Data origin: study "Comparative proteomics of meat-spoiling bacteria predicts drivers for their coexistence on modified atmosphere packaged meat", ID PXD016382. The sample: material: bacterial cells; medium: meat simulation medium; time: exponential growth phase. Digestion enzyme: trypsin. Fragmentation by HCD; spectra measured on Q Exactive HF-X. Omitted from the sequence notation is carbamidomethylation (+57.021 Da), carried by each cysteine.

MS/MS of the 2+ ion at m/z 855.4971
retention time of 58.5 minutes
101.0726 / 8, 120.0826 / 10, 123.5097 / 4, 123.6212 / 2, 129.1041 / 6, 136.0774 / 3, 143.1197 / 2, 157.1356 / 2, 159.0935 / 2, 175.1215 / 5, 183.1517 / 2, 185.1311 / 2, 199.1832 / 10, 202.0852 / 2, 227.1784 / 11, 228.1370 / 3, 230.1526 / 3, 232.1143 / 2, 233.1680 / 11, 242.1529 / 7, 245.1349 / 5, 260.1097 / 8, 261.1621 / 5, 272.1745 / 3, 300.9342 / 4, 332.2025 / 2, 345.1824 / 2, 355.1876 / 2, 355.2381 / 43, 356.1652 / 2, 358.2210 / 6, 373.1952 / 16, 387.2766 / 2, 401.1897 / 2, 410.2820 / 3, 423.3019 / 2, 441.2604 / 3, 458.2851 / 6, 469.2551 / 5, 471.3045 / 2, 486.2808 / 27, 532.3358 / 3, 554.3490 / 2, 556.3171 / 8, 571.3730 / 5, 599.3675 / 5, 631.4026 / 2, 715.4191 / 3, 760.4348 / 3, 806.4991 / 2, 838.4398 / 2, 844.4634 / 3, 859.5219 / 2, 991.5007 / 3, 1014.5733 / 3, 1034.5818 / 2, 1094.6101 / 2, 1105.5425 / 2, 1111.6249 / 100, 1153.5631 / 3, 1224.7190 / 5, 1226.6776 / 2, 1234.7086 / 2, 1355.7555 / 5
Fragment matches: 101.0726: imm Q; 175.1215: y1; 199.1832: a2; 227.1784: b2; 232.1143: int. QM-CO; 242.1529: int. LQ; 245.1349: int. MI; 260.1097: int. QM; 355.2381: b3; 373.1952: int. LQM; 387.2766: y3; 458.2851: a4; 469.2551: b4-NH3; 486.2808: b4; 556.3171: y10++; 571.3730: a5; 599.3675: b5; 715.4191: y6; 844.4634: y7; 1014.5733: y9; 1111.6249: y10; 1224.7190: y11; 1355.7555: y12
Candidates: {"ILQMIPGLEQAEIVR": "almost certain, 99%"}
Elemental formula: C76H132N20O22S | Monoisotopic mass: 1708.9546 Da | Observed mass: 1708.980 Da